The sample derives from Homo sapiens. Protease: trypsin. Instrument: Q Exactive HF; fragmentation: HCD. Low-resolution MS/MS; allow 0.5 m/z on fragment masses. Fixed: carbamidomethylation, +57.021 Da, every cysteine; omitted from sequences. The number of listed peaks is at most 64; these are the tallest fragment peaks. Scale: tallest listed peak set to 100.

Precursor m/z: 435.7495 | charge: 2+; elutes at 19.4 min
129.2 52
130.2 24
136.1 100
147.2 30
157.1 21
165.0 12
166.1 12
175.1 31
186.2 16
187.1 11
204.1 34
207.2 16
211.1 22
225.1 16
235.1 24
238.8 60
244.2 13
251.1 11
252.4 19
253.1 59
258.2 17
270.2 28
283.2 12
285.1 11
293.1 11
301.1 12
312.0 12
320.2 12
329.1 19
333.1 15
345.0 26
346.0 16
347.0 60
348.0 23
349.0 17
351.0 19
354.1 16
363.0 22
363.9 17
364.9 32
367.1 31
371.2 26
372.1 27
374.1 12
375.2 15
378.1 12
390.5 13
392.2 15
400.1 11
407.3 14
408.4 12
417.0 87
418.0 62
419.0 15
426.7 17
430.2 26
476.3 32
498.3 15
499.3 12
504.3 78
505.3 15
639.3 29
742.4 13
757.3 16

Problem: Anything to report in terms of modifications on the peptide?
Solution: None to report.

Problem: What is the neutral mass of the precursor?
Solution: Result 869.484 Da; calc: (m/z − 1.00728) × 2.

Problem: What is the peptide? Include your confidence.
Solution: LRPHYGK
Estimated confidence: 95%

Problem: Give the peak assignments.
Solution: 136.1 is immonium Y; 147.2 is y1; 204.1 is y2; 270.2 is b2; 301.1 is y5^2; 367.1 is y3; 426.7 is prec-H2O^2; 504.3 is y4 or b4; 757.3 is y6